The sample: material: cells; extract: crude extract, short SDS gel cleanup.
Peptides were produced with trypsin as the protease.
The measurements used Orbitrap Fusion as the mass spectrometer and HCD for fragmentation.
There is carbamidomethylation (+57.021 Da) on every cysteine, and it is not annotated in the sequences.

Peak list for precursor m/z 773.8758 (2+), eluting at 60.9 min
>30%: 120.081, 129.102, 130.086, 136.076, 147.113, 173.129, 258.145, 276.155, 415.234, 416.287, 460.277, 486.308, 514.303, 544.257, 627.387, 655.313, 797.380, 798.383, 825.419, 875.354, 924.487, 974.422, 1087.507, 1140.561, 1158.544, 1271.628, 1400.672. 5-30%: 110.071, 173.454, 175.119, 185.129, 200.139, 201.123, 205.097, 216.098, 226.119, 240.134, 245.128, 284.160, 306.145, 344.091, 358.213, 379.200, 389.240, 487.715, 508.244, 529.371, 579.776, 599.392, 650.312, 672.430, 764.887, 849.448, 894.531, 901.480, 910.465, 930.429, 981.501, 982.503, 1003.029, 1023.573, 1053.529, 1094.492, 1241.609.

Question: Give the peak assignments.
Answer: y1 +K (147.113) | y3 +MT (379.200) | y4 +E (508.244) | y5 +F (655.313) | y7 +GI (825.419) | y8 +V (924.487) | y9 +E (1053.529) | y10 +S (1140.561) | y11 +T (1241.609) | b2 +FG (205.097) | b3 +T (306.145) | y1-H2O (129.102) | y1-NH3 (130.086) | imm F (120.081)

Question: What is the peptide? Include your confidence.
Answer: FGTTSEVGIFEMTK
Estimated probability: 0.99
Further peaks fit a co-eluting peptide: KASASAGGGNEYIQALFSASTER/3 at m/z 772.38, with y1 (175.119) | b2 (200.139) | y6 (650.312) | y7 (797.380) | y8 (910.465) | b11 (930.429) | y9 (981.501)